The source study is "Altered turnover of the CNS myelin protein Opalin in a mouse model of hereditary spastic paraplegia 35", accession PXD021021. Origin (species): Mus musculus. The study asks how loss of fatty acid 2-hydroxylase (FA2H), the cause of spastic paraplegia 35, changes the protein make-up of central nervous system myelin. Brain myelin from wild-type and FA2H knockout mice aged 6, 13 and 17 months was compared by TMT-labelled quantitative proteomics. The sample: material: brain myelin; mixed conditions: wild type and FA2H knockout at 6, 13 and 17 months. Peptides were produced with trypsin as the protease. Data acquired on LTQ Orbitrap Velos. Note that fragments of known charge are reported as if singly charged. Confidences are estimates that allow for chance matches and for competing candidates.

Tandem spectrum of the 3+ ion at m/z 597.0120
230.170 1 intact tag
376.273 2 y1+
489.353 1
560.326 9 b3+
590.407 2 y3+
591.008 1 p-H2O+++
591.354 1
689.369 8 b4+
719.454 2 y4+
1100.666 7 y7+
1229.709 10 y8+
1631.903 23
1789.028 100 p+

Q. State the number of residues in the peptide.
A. 11 residues in total.

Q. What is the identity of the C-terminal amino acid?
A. Lysine (K).

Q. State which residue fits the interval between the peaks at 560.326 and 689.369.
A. With a residue mass of 129.043, glutamate (E) matches the gap of 129.043.

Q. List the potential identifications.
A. SK[+229.1629]DEPQRETLK[+229.1629] - 99%